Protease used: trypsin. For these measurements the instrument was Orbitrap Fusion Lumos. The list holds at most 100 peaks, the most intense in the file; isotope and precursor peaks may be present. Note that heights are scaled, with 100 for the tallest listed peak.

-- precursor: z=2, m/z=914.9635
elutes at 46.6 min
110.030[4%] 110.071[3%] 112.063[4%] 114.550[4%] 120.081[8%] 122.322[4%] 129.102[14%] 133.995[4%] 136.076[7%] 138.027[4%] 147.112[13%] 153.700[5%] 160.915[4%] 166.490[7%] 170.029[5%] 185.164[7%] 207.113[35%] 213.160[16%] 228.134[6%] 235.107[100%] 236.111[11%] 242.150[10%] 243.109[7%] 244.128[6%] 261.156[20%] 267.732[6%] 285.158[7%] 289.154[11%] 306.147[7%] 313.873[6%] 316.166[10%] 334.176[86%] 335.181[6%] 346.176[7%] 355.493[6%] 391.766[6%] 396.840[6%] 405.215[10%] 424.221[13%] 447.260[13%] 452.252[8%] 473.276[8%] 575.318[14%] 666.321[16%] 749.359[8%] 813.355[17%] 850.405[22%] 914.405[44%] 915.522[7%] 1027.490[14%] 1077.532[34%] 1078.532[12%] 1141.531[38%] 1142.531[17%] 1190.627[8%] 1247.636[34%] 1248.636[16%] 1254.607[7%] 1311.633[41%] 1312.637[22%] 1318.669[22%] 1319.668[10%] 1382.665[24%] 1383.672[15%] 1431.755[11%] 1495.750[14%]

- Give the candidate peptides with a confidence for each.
  SFVLAGINITM(ox)NQYNK, probability 0.99

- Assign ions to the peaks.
  120.081 imm F, 129.102 y1-H2O, 136.076 imm Y, 147.112 y1, 185.164 int(VL-CO), 207.113 a2, 213.160 int(VL), 228.134 int(IN), 235.107 b2, 236.111 b2 isotope, 242.150 int(LAG), 243.109 int(NQ), 244.128 y2-NH3, 261.156 y2, 285.158 int(GIN), 316.166 b3-H2O, 334.176 b3, 335.181 b3 isotope, 424.221 y3, 447.260 b4, 575.318 b6, 666.321 y5, 749.359 y6-CH4SO, 813.355 y6, 850.405 y7-CH4SO, 1027.490 y8, 1077.532 y9-CH4SO, 1078.532 y9-CH4SO isotope, 1141.531 y9, 1142.531 y9 isotope, 1247.636 y11-CH4SO, 1248.636 y11-CH4SO isotope, 1254.607 y10, 1311.633 y11, 1312.637 y11 isotope, 1318.669 y12-CH4SO, 1319.668 y12-CH4SO isotope, 1382.665 y12, 1383.672 y12 isotope, 1431.755 y13-CH4SO, 1495.750 y13

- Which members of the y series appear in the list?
  y1, y2, y3, y5, y6, y8, y9, y10, y11, y12 and y13.

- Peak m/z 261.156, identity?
  m/z 261.156 is y2: the last 2 residues (NK), charge 1+.

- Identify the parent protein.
  Peptidyl-tRNA hydrolase (pth, A0A0H5B5N4), residues 171 to 186.